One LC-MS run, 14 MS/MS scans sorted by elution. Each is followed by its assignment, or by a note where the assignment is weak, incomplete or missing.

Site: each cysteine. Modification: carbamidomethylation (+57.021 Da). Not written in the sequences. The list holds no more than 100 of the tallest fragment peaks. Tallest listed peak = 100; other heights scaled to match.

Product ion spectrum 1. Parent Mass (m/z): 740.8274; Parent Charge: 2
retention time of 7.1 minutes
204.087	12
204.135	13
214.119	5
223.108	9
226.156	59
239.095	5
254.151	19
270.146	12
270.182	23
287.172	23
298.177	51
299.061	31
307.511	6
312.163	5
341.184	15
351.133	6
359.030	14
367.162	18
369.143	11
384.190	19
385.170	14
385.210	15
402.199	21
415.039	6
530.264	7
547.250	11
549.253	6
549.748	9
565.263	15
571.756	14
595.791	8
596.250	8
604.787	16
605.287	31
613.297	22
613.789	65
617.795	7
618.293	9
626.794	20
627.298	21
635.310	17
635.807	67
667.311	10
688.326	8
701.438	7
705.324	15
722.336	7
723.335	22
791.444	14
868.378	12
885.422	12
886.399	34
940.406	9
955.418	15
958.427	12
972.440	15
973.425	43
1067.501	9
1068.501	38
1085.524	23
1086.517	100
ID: none found

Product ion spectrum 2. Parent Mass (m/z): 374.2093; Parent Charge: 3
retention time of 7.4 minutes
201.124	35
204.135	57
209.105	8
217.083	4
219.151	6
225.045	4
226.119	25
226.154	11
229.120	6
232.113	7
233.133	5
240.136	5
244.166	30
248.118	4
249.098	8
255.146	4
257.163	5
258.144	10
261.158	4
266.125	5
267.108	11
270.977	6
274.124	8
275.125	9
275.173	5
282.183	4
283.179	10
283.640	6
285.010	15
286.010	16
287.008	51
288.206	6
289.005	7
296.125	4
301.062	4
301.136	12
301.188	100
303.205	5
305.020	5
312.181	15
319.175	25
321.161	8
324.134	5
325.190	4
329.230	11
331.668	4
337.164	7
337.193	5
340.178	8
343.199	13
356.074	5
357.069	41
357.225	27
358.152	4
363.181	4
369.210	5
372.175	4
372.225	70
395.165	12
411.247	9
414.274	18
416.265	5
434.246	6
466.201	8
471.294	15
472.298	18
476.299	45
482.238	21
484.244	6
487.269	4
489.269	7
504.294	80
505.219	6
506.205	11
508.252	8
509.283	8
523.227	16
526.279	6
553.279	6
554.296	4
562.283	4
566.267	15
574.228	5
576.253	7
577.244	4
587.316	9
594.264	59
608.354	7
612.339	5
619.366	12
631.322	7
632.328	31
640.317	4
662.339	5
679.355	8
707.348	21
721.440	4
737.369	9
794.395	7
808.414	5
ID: AQHEGAILPGK
Certainty: 0.90
Precursor error: +2.1 ppm
Backbone bonds with an ion: 7 of 10
Stretches of unproven order: A1-H3, G10-K11
Annotated peaks: 204.135 y_2, 283.179 y_3-H2O, 301.188 y_3, 324.134 int HEG, 337.164 b_3, 414.274 y_4, 466.201 b_4, 505.219 b_5-H2O, 506.205 b_5-NH3, 523.227 b_5, 566.267 a_6, 576.253 b_6-H2O, 594.264 b_6, 679.355 a_7, 707.348 b_7

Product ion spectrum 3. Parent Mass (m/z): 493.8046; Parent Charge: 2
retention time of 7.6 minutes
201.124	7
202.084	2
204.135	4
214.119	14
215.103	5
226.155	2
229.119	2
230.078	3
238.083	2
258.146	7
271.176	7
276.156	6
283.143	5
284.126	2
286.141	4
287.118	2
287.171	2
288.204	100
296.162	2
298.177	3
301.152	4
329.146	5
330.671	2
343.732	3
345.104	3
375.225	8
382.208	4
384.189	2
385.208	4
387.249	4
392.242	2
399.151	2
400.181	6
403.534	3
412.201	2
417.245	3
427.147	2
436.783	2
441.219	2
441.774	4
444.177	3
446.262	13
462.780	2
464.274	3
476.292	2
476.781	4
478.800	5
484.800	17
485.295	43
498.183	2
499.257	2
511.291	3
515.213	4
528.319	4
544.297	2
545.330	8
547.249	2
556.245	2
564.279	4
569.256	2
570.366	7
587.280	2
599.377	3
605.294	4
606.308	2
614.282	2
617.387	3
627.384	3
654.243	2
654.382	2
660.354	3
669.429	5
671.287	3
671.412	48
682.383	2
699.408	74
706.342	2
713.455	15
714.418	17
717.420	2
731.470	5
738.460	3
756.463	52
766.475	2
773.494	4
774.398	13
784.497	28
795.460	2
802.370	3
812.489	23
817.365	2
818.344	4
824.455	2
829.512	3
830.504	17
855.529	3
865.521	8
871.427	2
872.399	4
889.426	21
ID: no confident match

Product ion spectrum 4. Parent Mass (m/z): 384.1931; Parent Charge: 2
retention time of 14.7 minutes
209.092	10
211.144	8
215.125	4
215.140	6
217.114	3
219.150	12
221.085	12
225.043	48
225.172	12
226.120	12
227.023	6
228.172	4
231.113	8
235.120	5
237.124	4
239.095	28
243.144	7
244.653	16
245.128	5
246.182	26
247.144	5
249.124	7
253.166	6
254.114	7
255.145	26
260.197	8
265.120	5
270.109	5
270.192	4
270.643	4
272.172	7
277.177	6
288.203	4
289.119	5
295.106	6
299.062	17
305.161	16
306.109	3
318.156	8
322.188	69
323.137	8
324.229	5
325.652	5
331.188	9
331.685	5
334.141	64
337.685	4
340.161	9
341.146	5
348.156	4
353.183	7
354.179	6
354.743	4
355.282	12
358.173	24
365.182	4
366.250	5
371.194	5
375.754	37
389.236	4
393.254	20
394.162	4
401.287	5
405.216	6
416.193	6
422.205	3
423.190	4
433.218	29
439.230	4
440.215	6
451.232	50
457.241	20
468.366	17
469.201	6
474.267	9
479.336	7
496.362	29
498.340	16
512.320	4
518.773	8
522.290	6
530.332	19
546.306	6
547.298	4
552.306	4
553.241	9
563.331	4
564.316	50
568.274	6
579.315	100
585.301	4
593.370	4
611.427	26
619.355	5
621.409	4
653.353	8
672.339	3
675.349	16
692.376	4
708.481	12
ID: GMGEFVK
Certainty: 0.65
Annotated peaks: 228.172 y_2-H2O, 246.182 y_2, 393.254 y_3, 522.290 y_4, 579.315 y_5
Probably mixed in: NKDVQLEFR, 3+, precursor 383.54. Ions: 243.144 b_2, 322.188 y_2, 358.173 b_3, 451.232 y_3, 457.241 b_4, 564.316 y_4, 585.301 b_5, 692.376 y_5

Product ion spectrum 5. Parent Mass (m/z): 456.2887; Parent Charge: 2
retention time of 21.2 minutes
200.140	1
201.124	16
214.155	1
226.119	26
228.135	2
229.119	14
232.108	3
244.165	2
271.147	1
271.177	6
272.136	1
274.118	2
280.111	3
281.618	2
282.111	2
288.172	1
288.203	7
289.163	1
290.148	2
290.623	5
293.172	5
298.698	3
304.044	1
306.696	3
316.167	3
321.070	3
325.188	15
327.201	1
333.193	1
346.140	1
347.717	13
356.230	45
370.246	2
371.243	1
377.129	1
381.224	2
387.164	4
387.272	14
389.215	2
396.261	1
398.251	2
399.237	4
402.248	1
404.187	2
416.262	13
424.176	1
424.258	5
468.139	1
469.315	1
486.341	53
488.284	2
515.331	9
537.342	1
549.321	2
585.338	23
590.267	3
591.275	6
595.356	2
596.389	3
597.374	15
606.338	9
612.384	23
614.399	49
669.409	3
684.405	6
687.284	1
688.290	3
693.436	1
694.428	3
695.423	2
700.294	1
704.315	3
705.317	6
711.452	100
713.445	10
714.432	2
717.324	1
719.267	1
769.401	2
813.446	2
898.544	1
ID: TVPQVVLR
Certainty: 0.95
Precursor error: +3.1 ppm
Backbone bonds with an ion: 5 of 7
Taxon: Galleria mellonella
Stretches of unproven order: T1-V2, L7-R8
Annotated peaks: 200.140 int QV-CO, 201.124 b_2, 226.119 int PQ, 228.135 int QV, 271.177 y_2-NH3, 288.203 y_2, 325.188 int VPQ, 327.201 int QVV, 347.717 y_6-NH3^2, 356.230 y_6^2, 370.246 y_3-NH3, 387.272 y_3, 424.258 int VPQV, 469.315 y_4-NH3, 486.341 y_4, 537.342 int PQVVL, 597.374 y_5-NH3, 614.399 y_5, 694.428 y_6-NH3, 711.452 y_6
Probably mixed in: VEVPVVDR, 2+, precursor 456.76. Ions: 229.119 b_2, 290.148 y_2, 389.215 y_3, 488.284 y_4, 585.338 y_5, 684.405 y_6, 813.446 y_7

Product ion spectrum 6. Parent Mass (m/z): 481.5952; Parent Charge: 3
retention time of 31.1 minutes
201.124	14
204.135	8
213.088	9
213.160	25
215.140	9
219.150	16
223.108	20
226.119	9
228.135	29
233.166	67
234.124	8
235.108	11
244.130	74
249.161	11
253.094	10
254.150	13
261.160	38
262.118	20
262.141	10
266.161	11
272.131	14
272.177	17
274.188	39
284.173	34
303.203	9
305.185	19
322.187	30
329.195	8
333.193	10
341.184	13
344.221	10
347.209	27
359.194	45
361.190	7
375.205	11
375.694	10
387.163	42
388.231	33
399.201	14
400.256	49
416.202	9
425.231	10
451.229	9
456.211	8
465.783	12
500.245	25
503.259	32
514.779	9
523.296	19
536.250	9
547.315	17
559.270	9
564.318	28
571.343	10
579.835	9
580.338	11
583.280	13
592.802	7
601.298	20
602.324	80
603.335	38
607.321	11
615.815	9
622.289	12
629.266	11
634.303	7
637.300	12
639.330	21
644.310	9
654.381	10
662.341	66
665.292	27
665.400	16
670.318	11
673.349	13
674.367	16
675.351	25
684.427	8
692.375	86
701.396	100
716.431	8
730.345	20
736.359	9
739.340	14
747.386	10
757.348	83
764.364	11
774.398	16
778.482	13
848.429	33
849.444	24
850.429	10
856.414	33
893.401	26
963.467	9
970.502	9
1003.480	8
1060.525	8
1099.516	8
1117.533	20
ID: not identified

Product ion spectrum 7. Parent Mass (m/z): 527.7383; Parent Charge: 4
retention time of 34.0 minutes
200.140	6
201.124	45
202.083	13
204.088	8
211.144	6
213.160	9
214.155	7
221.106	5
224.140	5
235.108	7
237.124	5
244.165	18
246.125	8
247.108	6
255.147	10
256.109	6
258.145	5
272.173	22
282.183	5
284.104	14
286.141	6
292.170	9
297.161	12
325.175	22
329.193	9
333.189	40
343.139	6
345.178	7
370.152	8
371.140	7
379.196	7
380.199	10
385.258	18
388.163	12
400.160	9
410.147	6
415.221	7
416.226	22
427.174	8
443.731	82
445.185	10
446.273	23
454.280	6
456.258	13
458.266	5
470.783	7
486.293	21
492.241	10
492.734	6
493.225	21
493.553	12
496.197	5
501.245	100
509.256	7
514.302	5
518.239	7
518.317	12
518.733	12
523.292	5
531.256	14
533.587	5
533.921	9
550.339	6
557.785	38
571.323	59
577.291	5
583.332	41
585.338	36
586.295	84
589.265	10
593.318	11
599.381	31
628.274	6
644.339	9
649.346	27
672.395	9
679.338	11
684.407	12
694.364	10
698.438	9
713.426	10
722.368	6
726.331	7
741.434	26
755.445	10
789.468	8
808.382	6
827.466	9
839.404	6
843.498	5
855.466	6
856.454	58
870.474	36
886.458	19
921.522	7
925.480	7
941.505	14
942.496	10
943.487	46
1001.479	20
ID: unassigned

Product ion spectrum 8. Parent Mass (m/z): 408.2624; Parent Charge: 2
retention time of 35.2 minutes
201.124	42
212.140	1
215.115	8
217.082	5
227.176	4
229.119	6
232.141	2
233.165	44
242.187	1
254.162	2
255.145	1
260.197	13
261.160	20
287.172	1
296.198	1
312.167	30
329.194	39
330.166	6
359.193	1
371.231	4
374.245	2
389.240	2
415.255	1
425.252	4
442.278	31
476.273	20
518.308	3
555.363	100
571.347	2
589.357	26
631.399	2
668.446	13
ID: no peptide assigned

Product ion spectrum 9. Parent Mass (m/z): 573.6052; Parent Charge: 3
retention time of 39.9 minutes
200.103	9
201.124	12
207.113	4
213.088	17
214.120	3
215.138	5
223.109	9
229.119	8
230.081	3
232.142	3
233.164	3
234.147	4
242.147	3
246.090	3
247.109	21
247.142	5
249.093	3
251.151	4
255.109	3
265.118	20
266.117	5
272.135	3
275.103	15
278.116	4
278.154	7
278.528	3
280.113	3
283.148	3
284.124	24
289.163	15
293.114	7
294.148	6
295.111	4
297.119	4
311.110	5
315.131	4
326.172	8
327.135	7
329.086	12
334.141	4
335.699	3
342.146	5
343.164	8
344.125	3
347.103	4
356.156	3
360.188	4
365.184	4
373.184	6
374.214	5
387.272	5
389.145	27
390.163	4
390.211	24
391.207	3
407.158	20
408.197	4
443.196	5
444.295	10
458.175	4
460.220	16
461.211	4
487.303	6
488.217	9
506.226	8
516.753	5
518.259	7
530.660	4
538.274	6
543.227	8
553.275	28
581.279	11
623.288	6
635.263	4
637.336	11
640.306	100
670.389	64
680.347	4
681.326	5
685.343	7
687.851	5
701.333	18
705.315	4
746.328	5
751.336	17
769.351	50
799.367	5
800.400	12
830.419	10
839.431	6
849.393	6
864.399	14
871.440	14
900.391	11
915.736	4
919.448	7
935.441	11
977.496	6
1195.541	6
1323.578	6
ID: AQPVEGCFCPEGLVR
Certainty: 0.80
Annotated peaks: 200.103 b_2, 335.699 y_6^2, 387.272 y_3, 444.295 y_4, 670.389 y_6, 830.419 y_7, 977.496 y_8, 1323.578 y_11
Probably mixed in: EYNIEANIESYTNR, 3+, precursor 572.60. Ions: 289.163 y_2, 293.114 b_2, 390.211 y_3, 407.158 b_3, 553.275 y_4, 640.306 y_5, 769.351 y_6

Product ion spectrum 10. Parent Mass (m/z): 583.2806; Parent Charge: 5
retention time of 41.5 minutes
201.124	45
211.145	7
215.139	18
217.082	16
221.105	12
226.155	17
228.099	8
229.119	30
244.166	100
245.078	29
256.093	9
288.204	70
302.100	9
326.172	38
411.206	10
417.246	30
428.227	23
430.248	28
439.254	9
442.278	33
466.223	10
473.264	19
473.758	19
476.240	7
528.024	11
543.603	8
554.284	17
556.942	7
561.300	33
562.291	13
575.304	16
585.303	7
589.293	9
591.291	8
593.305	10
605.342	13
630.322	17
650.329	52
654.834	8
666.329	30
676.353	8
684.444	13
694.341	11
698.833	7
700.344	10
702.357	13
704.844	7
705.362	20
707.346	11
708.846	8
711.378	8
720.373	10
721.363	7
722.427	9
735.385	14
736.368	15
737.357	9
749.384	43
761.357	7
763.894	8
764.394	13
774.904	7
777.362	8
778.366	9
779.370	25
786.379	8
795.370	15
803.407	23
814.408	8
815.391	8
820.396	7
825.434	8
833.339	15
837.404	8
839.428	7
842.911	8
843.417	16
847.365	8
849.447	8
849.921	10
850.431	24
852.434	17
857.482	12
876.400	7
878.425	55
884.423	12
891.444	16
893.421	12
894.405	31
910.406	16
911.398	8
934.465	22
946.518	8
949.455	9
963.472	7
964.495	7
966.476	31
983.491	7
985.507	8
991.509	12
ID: none found

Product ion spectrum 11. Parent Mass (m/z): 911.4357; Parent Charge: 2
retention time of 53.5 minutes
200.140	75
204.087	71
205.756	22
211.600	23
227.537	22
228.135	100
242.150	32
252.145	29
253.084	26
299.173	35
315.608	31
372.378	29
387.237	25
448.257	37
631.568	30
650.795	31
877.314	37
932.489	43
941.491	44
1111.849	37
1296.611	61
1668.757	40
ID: no confident match

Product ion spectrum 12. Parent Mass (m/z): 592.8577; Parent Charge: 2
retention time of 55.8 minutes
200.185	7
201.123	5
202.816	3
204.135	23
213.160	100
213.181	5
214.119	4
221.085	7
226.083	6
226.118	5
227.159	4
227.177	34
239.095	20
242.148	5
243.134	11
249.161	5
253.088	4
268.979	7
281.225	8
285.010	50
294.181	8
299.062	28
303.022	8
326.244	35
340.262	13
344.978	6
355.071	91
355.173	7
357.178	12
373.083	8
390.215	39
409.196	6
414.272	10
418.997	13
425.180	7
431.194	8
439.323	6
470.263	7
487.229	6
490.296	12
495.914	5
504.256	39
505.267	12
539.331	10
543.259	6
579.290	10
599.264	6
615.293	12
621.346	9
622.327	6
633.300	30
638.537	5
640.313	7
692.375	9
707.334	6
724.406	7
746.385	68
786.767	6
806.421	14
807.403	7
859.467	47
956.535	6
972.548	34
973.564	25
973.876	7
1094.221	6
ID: IVILLDLEEK
Certainty: 0.40
Annotated peaks: 213.160 b_2, 326.244 b_3, 439.323 b_4, 615.293 y_5-H2O, 633.300 y_5, 746.385 y_6, 859.467 y_7, 972.548 y_8

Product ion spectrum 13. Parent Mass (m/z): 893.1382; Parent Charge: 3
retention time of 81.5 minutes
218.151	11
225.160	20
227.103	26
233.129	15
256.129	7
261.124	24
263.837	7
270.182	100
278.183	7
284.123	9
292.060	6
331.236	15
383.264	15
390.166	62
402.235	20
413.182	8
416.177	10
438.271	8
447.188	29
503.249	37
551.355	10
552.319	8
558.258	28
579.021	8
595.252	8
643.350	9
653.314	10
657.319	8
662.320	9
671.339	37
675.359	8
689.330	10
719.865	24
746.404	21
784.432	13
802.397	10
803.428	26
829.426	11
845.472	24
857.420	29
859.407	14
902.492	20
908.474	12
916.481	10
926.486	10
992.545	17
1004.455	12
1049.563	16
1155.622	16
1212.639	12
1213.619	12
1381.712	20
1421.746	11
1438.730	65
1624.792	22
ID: not identified

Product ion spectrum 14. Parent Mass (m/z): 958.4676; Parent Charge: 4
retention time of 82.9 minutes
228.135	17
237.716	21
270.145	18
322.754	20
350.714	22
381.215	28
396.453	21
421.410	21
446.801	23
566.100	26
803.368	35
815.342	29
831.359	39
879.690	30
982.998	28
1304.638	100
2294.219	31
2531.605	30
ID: unassigned

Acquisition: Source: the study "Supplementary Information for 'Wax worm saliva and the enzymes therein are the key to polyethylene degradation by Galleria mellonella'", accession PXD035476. This one is from Galleria mellonella. The study asks whether wax worm (Galleria mellonella larva) saliva and its enzymes oxidize and depolymerize polyethylene. Saliva proteins were profiled by shotgun proteomics, and fractions from size exclusion and ion exchange chromatography were analysed to narrow down candidate oxidases. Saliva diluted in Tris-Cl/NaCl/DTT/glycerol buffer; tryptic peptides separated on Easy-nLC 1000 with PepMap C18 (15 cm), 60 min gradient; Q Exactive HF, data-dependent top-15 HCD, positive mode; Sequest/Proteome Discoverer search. Conditions of this sample: material: saliva; time: larva; medium: beeswax. Digestion was done with trypsin. The experiment used Q Exactive HF as its mass spectrometer.